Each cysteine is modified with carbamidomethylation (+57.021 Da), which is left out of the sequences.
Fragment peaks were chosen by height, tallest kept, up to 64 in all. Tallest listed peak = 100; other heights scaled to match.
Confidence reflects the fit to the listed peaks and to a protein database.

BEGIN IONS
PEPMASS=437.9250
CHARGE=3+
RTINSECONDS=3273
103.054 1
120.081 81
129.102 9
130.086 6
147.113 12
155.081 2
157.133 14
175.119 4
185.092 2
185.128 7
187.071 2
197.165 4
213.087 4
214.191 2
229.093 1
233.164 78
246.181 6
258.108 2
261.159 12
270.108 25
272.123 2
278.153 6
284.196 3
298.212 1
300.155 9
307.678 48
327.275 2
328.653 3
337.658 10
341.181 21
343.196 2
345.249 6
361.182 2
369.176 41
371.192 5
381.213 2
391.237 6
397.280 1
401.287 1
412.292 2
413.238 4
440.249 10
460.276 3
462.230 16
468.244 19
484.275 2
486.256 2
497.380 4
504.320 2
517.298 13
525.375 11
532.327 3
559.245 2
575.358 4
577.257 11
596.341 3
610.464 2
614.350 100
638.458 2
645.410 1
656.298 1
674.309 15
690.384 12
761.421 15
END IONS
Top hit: KIVALLPDTGER (probable)
Modified residues: none; Chemical formula: C58H102N16O18; Calculated mass: 1310.7558 Da; Share of listed intensity explained: 13%; Backbone bonds with an ion: 8 of 11; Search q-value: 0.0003; Protein match: Cysteine synthase (cysK, D8DV72); Residues: 290-301; Species: Segatella baroniae; Observed mass: 1310.753 Da; Stretches of unproven order: K1-V3, G10-E11
Identified fragments: y1 (175.119) | a2 (214.191) | y6-H2O²⁺ (328.653) | y6²⁺ (337.658) | y3 (361.182) | b4 (412.292) | y4 (462.230) | y9²⁺ (486.256) | a5 (497.380) | b5 (525.375) | y5-H2O (559.245) | y5 (577.257) | a6 (610.464) | b6 (638.458) | y6-H2O (656.298) | y6 (674.309)
Likely interfering peptide: LADAILMK [z=2] - y1 (147.113) | b2 (185.128) | y2 (278.153) | b3 (300.155) | b4 (371.192) | y3 (391.237) | b5 (484.275) | y4 (504.320) | y5 (575.358) | y6 (690.384) | y7 (761.421)

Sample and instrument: Species sampled: Segatella baroniae B14. Prevotella bryantii B14 was grown anaerobically with or without monensin (ethanol vehicle control) and sampled over 72 h for label-free proteomics. The design compares monensin-treated and control cultures across time points, with triplicate cultures. Experimental condition: strain: B14; material: cells; medium: M2-B. For digestion, trypsin was used. Fragment spectra were generated by HCD and measured on Q Exactive HF.